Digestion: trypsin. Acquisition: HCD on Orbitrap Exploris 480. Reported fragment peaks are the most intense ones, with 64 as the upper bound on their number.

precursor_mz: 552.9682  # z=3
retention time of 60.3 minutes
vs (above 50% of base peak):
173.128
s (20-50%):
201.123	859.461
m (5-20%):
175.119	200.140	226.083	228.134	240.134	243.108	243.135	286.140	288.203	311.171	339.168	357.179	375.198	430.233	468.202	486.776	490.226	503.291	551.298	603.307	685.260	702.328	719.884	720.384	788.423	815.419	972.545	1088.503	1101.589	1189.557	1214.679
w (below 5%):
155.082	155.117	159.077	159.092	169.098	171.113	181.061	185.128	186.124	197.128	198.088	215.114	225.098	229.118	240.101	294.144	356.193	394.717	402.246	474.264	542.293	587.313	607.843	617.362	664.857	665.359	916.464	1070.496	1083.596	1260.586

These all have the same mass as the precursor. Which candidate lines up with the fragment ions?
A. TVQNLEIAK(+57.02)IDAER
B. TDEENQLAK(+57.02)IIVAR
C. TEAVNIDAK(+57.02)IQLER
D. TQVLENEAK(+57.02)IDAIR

Answer: A
Matches (b and y ions) = 16 for A, 1 for B, 1 for C and 6 for D.

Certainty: strong
Peaks accounted for: 173.128 a2; 859.461 y7; 201.123 b2; 603.307 y5; 972.545 y8; 175.119 y1; 1101.589 y9; 375.198 y3; 788.423 y6; 720.384 y12-NH3^2; 490.226 y4; 243.108 internal QN; 228.134 internal VQ; 339.168 internal NLE-H2O; 430.233 y7^2; 719.884 y12-H2O^2; 486.776 y8^2; 357.179 internal NLE; 311.171 b3-H2O; 551.298 y9^2; 1214.679 y10; 200.140 internal VQ-CO; 243.135 internal LE; 542.293 y9-H2O^2; 394.717 y6^2; 607.843 y10^2; 356.193 internal QNL; 229.118 internal ID; 215.114 internal QN-CO; 185.128 internal IA; 665.359 y11^2 isotope; 664.857 y11^2